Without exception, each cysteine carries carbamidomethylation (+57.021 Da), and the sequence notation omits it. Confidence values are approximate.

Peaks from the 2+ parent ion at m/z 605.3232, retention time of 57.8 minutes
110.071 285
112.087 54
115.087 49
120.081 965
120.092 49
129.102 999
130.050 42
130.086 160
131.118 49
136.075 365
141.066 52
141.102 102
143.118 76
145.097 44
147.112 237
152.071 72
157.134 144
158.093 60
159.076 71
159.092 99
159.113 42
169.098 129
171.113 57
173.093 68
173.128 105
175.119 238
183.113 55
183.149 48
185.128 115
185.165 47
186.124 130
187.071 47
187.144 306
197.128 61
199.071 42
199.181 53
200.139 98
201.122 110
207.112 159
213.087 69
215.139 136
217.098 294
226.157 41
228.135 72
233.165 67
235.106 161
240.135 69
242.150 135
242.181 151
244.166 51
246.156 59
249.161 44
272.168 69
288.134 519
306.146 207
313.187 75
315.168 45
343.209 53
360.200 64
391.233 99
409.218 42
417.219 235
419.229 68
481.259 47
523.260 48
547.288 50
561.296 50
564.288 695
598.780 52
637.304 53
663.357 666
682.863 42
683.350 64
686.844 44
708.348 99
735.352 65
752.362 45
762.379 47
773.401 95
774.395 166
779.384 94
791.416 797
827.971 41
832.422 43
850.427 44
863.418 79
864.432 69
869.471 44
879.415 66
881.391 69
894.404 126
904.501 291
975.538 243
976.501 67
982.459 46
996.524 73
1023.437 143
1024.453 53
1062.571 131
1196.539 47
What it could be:
- FSALQVFGGAGR 0.99
Formula: C55H84N16O15
Bonds covered: 9 of 11
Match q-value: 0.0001
From protein: Protein unc-13 homolog C (Unc13c, Q8K0T7)
Residues: 1012-1023
Precursor neutral mass: 1208.632 Da
Order taken from the database: G9-G11
Identified fragments:
| m/z | ion |
|---|---|
| 112.087 | R-NH3 immonium |
| 120.081 | F immonium |
| 141.066 | int SA-H2O |
| 157.134 | int AL-CO |
| 158.093 | y1-NH3 |
| 159.076 | int SA |
| 175.119 | y1 |
| 185.128 | int AL |
| 200.139 | int QV-CO |
| 207.112 | a2 |
| 217.098 | b2-H2O |
| 228.135 | int QV |
| 235.106 | b2 |
| 242.150 | int LQ |
| 288.134 | b3-H2O |
| 306.146 | b3 |
| 313.187 | int ALQ |
| 360.200 | y4 |
| 391.233 | a4 |
| 417.219 | y5 |
| 419.229 | b4 |
| 547.288 | b5 |
| 564.288 | y6 |
| 663.357 | y7 |
| 774.395 | y8-NH3 |
| 791.416 | y8 |
| 904.501 | y9 |
| 975.538 | y10 |
| 1062.571 | y11 |

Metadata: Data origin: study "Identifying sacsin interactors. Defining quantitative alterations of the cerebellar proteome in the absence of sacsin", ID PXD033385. The study covers Homo sapiens and Mus musculus. The sample: strain: C57BL/6; material: cerebellum; genotype: wild type; extract: whole tissue lysate (8 M urea); method: Orbitrap Exploris 480. Protease for the digest: trypsin. The method of fragmentation was HCD.